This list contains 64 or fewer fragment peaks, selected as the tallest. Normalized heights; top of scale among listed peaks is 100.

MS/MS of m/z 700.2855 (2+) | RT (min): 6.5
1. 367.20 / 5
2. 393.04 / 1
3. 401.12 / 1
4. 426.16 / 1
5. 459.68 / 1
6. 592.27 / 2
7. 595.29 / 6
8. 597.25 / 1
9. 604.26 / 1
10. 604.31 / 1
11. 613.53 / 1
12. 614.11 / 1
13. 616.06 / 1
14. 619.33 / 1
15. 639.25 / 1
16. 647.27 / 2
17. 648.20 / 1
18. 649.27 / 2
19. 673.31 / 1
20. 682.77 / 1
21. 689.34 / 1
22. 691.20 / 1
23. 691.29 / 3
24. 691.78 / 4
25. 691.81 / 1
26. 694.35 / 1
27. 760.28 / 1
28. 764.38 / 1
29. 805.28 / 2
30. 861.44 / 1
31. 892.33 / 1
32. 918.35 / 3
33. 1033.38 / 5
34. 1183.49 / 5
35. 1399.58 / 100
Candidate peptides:
  SEGRDEDEDYGK 0.60
Neutral mass: 1398.556 Da
Assignments:
1. 367.20 / 5 "y3"
2. 393.04 / 1 "?"
3. 401.12 / 1 "?"
4. 426.16 / 1 "?"
5. 459.68 / 1 "b8^2"
6. 592.27 / 2 "?"
7. 595.29 / 6 "?"
8. 597.25 / 1 "?"
9. 604.26 / 1 "?"
10. 604.31 / 1 "?"
11. 613.53 / 1 "?"
12. 614.11 / 1 "?"
13. 616.06 / 1 "?"
14. 619.33 / 1 "?"
15. 639.25 / 1 "?"
16. 647.27 / 2 "?"
17. 648.20 / 1 "?"
18. 649.27 / 2 "?"
19. 673.31 / 1 "?"
20. 682.77 / 1 "?"
21. 689.34 / 1 "?"
22. 691.20 / 1 "?"
23. 691.29 / 3 "precursor-H2O^2"
24. 691.78 / 4 "precursor-NH3^2"
25. 691.81 / 1 "?"
26. 694.35 / 1 "?"
27. 760.28 / 1 "?"
28. 764.38 / 1 "?"
29. 805.28 / 2 "?"
30. 861.44 / 1 "?"
31. 892.33 / 1 "?"
32. 918.35 / 3 "b8"
33. 1033.38 / 5 "b9"
34. 1183.49 / 5 "y10"
35. 1399.58 / 100 "precursor"

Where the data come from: This sample is of Arabidopsis thaliana origin. Digestion was done with trypsin. Instrument: timsTOF Pro; fragmentation: CID.